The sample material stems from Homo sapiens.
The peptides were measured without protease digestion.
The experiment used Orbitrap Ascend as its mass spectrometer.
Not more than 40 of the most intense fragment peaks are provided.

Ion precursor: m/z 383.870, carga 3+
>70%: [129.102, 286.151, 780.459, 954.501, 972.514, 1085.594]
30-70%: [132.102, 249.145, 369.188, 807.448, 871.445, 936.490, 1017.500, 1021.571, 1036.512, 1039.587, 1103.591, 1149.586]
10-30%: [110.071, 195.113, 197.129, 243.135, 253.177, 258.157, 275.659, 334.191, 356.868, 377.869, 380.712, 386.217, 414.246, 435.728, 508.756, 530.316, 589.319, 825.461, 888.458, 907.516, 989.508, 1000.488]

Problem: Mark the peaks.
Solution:
132.102: y1
589.319: y5
286.151: b2
380.712: b6++
243.135: y2-H2O
369.188: b3-CH4SO
825.461: b7-CH4SO
871.445: b7-H2O
954.501: b8-CH4SO
1000.488: b8-H2O
258.157: a2
377.869: precursor-H2O+++
1149.586: precursor

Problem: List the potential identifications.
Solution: REM[Oxidation]KAKEEL
Reliability: 0.98

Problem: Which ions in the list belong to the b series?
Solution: b2 and b6.

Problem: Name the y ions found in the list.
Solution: y1 and y5.